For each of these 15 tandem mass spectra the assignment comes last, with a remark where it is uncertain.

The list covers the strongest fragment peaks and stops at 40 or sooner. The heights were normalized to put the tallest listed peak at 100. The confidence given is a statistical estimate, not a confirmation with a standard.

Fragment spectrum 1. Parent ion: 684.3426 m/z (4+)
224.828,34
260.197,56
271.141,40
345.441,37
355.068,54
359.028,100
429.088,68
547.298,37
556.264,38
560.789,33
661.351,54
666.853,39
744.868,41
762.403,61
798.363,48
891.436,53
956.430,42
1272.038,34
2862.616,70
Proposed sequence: ASPSELEQNIAQALYDLETNTADLK 90%
Chemical formula: C117H188N30O45; Bond coverage: 6 of 24; Organism: Verticillium dahliae
Peak assignments:
y2+ 260.20
internal-AQA 271.14
y5+ 547.30
internal-PSELE 556.26
y6+ 661.35
y7+ 762.40
y8+ 891.44
b9+ 956.43

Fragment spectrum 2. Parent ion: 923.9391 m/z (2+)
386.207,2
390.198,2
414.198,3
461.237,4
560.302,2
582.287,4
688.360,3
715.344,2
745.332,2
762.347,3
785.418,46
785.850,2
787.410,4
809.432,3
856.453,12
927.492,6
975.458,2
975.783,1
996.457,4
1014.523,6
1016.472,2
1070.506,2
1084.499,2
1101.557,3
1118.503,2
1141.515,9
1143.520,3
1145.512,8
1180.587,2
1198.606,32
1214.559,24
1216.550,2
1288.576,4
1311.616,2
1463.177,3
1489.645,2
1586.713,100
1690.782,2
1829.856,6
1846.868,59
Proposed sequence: FIPSNFGC[Carbamidomethyl]DHQNALAR 90%
Chemical formula: C80H119N25O24S; Bond coverage: 6 of 15
Peak assignments:
y13++ 745.33
y7+ 809.43
y9+ 1084.50
y10+ 1141.52
y11+ 1288.58
y13+ 1489.65
y14+ 1586.71
prec+ 1846.87

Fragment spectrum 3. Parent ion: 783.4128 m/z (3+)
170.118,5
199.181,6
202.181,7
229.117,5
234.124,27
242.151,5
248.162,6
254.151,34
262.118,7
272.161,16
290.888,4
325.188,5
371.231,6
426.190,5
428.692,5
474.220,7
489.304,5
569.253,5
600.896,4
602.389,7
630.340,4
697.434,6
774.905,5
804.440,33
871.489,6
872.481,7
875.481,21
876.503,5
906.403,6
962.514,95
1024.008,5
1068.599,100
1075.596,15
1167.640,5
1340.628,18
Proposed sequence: GTIVEGLADTSTGAISASDLQLTK 90%
Chemical formula: C99H170N26O39; Bond coverage: 9 of 23; Organism: Verticillium dahliae
Peak assignments:
internal-VE 229.12
internal-LQ 242.15
y2+ 248.16
b3-H2O+ 254.15
b3+ 272.16
b4+ 371.23
y4+ 489.30
y5+ 602.39
y7+ 804.44
y8+ 875.48
y9+ 962.51
y10+ 1075.60

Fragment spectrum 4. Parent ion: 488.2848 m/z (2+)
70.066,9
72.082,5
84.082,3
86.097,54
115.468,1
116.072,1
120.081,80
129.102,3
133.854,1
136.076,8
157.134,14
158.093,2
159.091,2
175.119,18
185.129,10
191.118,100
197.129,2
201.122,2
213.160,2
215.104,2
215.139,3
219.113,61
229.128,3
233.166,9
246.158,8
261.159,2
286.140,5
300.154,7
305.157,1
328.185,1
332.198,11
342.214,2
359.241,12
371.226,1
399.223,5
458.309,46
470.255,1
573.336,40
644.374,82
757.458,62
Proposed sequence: AFLADVLAR 99%
Chemical formula: C45H74N12O12; Bond coverage: 7 of 8; Organism: Verticillium dahliae
Peak assignments:
imm V 72.08
imm L/I 86.10
imm F 120.08
internal-LA-CO 157.13
y1-NH3+ 158.09
y1+ 175.12
internal-LA 185.13
a2+ 191.12
internal-VL 213.16
internal-DV 215.10
b2+ 219.11
y2-NH3+ 229.13
internal-FL-CO 233.17
y2+ 246.16
internal-FL 261.16
internal-ADV 286.14
internal-LAD 300.15
internal-DVL 328.19
b3+ 332.20
y3-NH3+ 342.21
y3+ 359.24
internal-LADV 399.22
y4+ 458.31
y5+ 573.34
y6+ 644.37
y7+ 757.46

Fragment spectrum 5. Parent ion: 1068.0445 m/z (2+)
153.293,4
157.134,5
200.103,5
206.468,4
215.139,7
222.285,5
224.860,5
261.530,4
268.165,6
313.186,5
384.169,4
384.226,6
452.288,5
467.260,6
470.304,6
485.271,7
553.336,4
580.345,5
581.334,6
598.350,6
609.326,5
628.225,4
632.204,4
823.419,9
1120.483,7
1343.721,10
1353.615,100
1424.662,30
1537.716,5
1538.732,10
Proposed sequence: TLAQALLAPSSGSDDVVEFSK 90%
Chemical formula: C93H151N23O34; Bond coverage: 7 of 20; Organism: Verticillium dahliae
Peak assignments:
internal-AQ 200.10
b2+ 215.14
b3-H2O+ 268.17
internal-LAQ 313.19
internal-LAQA 384.23
b5-H2O+ 467.26
b5+ 485.27
b6-H2O+ 580.35
b6-NH3+ 581.33
b6+ 598.35
y5+ 609.33
y7+ 823.42
y13+ 1353.62
y14+ 1424.66
y15+ 1537.72

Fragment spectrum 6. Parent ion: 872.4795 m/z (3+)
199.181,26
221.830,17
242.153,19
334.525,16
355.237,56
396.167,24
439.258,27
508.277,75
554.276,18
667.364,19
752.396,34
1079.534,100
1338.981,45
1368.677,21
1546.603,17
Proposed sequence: ILQLPLLDDLLSTTPTEPFPYTK 60% / other 40%
Peak assignments:
a2+ 199.18
b3+ 355.24
internal-PLLD 439.26
y4+ 508.28
internal-PLLDDL 667.36
y6+ 752.40
y9+ 1079.53
y12+ 1368.68

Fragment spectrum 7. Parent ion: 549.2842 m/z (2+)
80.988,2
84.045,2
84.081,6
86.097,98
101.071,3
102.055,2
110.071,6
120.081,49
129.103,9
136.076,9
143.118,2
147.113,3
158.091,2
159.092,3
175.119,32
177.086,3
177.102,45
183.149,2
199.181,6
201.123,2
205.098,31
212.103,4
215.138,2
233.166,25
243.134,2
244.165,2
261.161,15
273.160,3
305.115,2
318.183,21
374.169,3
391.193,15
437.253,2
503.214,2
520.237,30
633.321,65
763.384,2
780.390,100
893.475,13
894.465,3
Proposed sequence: GFIFLETDR 99%
Chemical formula: C51H76N12O15; Bond coverage: 6 of 8
Peak assignments:
imm E-H2O 84.05
imm L/I 86.10
imm E 102.06
imm F 120.08
y1-NH3+ 158.09
y1+ 175.12
a2+ 177.10
b2+ 205.10
internal-LE-CO 215.14
internal-FI-CO 233.17
internal-LE 243.13
internal-FI 261.16
b3+ 318.18
y3-NH3+ 374.17
y3+ 391.19
y4-NH3+ 503.21
y4+ 520.24
y5+ 633.32
y6+ 780.39
y7+ 893.48

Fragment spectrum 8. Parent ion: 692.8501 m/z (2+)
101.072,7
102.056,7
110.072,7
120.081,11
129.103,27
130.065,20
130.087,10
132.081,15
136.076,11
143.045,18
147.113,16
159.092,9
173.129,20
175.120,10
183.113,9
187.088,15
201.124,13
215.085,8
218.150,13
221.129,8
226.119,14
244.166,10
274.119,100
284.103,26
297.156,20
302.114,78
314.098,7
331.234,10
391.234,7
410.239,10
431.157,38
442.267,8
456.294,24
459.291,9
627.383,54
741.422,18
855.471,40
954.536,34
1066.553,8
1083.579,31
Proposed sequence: DWEVNNPAQLAK 90%
Chemical formula: C61H93N17O20; Bond coverage: 9 of 11; Organism: Verticillium dahliae
Peak assignments:
imm Q 101.07
imm E 102.06
y1-H2O+ 129.10
y1-NH3+ 130.09
y1+ 147.11
imm W 159.09
y2-NH3+ 201.12
y2+ 218.15
a2+ 274.12
b2-H2O+ 284.10
internal-PAQ 297.16
b2+ 302.11
y3+ 331.23
internal-PAQL 410.24
b3+ 431.16
y4-NH3+ 442.27
y4+ 459.29
y6+ 627.38
y7+ 741.42
y8+ 855.47
y9+ 954.54
y10-NH3+ 1066.55
y10+ 1083.58

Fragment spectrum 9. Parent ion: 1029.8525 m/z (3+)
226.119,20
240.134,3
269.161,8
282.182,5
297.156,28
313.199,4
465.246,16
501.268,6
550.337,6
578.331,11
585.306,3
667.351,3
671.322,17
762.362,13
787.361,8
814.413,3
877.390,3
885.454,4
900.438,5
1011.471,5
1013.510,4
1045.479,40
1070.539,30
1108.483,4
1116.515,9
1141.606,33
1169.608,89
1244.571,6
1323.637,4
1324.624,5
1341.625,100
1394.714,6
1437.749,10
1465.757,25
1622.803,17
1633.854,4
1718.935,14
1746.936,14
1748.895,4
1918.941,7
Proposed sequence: RGVPGAEFAQGVPGAAPAIPGAAPADGDENLSK 99%
Chemical formula: C134H211N39O45; Bond coverage: 16 of 32
Peak assignments:
internal-PGA 226.12
internal-AAP 240.13
internal-PAI 282.18
internal-PGAA 297.16
b3+ 313.20
internal-PGAAPA 465.25
b12++ 585.31
b7+ 667.35
y14++ 671.32
y7+ 762.36
b8+ 814.41
y8+ 877.39
b9+ 885.45
b10+ 1013.51
y10+ 1045.48
b11+ 1070.54
y11+ 1116.52
a12+ 1141.61
b12+ 1169.61
y13+ 1244.57
y14+ 1341.63
b15+ 1394.71
a16+ 1437.75
b16+ 1465.76
y17+ 1622.80
b18+ 1633.85
a19+ 1718.94
b19+ 1746.94
y21+ 1918.94

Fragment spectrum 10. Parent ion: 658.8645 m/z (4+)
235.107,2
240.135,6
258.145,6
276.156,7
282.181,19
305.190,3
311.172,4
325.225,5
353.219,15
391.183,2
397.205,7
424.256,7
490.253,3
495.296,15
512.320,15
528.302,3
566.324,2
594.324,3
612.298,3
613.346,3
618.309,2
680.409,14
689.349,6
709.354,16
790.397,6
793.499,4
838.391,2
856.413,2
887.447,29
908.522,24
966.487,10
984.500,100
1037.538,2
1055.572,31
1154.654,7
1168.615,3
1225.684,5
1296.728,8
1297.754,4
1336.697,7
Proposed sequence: KLVGNPALDFVAAPALAPPTAQVDEK 99%
Chemical formula: C120H194N30O36; Bond coverage: 18 of 25
Peak assignments:
internal-AAP 240.14
y2-H2O+ 258.15
y2+ 276.16
internal-PAL 282.18
b6++ 305.19
internal-AAPA 311.17
internal-APAL 353.22
y3+ 391.18
internal-PALD 397.21
y4+ 490.25
b5-NH3+ 495.30
b5+ 512.32
b10++ 528.30
internal-PPTAQV 594.32
internal-PTAQVD 612.30
b12++ 613.35
y5+ 618.31
b7+ 680.41
y6+ 689.35
y7+ 790.40
b8+ 793.50
y8+ 887.45
b9+ 908.52
y9-H2O+ 966.49
y9+ 984.50
y10-H2O+ 1037.54
b10+ 1055.57
b11+ 1154.65
y11+ 1168.62
b12+ 1225.68
b13+ 1296.73
y13+ 1336.70

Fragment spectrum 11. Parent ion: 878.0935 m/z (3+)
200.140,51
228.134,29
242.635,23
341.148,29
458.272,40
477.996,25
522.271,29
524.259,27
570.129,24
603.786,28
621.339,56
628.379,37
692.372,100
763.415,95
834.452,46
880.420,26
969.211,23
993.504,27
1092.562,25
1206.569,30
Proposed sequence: NLSGPAGDPAIAQSFDQEAAAVLM[Oxidation]SR 90%
Chemical formula: C111H178N32O40S; Bond coverage: 9 of 25
Peak assignments:
a2+ 200.14
b2+ 228.13
internal-PAGD 341.15
y4-CH4SO+ 458.27
y4+ 522.27
y11++ 603.79
y5+ 621.34
y6-CH4SO+ 628.38
y6+ 692.37
y7+ 763.42
y8+ 834.45
b10+ 880.42
b11+ 993.50
y11+ 1206.57

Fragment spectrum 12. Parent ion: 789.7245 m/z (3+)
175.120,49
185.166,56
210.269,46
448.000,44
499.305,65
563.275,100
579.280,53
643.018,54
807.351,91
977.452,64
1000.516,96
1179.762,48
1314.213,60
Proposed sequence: DALKPVFNDLYNAVEDGTETR 90%
Chemical formula: C103H159N27O37; Bond coverage: 5 of 20; Organism: Verticillium dahliae
Peak assignments:
y1+ 175.12
y5+ 563.28
y7+ 807.35
y9+ 977.45
b9+ 1000.52

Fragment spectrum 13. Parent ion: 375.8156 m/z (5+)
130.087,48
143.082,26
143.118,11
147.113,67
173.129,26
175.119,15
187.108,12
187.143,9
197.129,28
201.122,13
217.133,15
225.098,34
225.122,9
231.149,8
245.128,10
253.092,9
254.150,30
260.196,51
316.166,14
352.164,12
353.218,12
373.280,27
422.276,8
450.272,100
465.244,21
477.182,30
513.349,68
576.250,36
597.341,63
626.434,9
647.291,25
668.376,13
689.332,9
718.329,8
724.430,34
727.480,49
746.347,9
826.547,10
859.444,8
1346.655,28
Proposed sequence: ELKPFAAAVSHHDVLLK 90%
Chemical formula: C87H139N23O23; Bond coverage: 4 of 16; Organism: Verticillium dahliae
Peak assignments:
y1-NH3+ 130.09
internal-AA 143.08
y1+ 147.11
internal-VS 187.11
y3++ 187.14
internal-PF-CO 217.13
internal-SH 225.10
b2-H2O+ 225.12
internal-PF 245.13
internal-HD 253.09
y2+ 260.20
internal-PFA 316.17
b3-H2O+ 353.22
y3+ 373.28
b4-H2O+ 450.27
internal-HDVL 465.24
internal-SHHD 477.18
b5-H2O+ 597.34
b6-H2O+ 668.38
y6+ 724.43

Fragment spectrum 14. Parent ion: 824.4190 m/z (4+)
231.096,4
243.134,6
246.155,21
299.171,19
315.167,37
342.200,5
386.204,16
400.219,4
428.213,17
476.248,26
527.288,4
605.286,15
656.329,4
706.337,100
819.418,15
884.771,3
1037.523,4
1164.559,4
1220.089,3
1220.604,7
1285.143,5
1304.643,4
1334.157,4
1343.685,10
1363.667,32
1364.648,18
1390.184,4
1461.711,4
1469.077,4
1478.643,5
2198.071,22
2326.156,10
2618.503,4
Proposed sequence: TVNALEVELQAQHNLRDSLENTLTETEAR 90%
Chemical formula: C137H228N42O52; Bond coverage: 11 of 28
Peak assignments:
internal-TE 231.10
internal-LE 243.13
y2+ 246.16
internal-NAL 299.17
b3+ 315.17
internal-LEV 342.20
b4+ 386.20
internal-NALE 428.21
y4+ 476.25
y5+ 605.29
y6+ 706.34
y7+ 819.42
y23++ 1334.16
y12+ 1363.67
y24-NH3++ 1390.18
y19+ 2198.07
y20+ 2326.16

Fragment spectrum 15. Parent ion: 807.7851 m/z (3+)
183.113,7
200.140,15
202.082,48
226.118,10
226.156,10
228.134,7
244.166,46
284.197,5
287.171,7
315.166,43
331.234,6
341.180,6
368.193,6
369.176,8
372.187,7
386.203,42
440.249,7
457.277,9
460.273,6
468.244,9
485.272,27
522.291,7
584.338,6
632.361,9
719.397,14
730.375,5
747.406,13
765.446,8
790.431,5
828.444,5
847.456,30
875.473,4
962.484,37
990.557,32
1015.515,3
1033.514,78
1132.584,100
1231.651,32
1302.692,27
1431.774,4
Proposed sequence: QVYDKLVADGTIKPQPEPVVPK 60% / other 40%
Peak assignments:
a2+ 200.14
y2-H2O+ 226.16
b2+ 228.13
y2+ 244.17
b6-NH3+ 730.38
b6+ 747.41
y7+ 765.45
y9+ 990.56
b9-NH3+ 1015.52
b13+ 1431.77

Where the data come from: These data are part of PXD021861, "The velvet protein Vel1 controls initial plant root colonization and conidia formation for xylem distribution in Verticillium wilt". Taxon: Verticillium dahliae JR2. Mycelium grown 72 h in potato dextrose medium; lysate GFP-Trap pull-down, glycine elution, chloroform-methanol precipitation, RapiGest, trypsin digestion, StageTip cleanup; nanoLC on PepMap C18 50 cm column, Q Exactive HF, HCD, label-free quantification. Protease used: trypsin. Run on Q Exactive HF. Where isotope peaks gave a fragment's charge, it was converted to its singly charged m/z.